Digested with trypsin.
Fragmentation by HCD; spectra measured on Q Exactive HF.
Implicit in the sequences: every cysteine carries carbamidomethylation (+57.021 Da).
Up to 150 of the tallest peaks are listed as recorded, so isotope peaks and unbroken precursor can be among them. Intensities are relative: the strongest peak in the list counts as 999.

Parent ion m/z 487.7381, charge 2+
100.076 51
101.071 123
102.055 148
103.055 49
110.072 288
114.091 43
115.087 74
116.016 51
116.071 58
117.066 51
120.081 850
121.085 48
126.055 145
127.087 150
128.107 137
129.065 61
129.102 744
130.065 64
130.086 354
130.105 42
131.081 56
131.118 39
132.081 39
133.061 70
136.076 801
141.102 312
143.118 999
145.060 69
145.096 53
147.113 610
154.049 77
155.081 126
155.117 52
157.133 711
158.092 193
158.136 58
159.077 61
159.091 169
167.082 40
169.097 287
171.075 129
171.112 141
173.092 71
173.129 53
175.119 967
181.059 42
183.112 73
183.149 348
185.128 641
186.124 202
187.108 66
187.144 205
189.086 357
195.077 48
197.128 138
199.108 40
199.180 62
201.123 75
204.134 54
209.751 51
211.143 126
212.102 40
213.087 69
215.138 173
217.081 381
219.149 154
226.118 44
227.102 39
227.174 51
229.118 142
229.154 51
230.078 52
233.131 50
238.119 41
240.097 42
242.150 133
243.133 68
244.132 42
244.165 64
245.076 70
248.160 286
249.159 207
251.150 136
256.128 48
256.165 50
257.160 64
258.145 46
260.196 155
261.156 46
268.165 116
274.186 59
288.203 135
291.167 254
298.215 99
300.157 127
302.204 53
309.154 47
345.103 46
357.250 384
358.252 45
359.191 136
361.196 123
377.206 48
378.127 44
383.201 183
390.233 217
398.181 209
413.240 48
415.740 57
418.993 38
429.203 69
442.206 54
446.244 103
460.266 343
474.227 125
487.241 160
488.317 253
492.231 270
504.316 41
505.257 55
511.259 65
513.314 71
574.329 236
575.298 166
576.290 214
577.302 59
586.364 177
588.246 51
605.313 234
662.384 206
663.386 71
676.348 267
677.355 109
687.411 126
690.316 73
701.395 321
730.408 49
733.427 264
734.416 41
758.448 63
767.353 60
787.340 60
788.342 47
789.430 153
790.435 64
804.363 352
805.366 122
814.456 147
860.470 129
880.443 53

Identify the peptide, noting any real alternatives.
GLNDDWVR (almost certain, 99%)

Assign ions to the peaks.
  143.118 a2
  158.092 y1-NH3
  159.091 W immonium
  171.112 b2
  175.119 y1
  257.160 a3
  274.186 y2
  460.266 y3
  575.298 y4
  690.316 y5
  787.340 y6-NH3
  788.342 y6-NH3 isotope
  804.363 y6
  805.366 y6 isotope
Likely co-fragmented peptide: LALAIDETK (2+), giving y1 147.113, b2 185.128, y2 248.160, y3 377.206, y4 492.231, y5 605.313, y6 676.348, y7 789.430, y8 860.470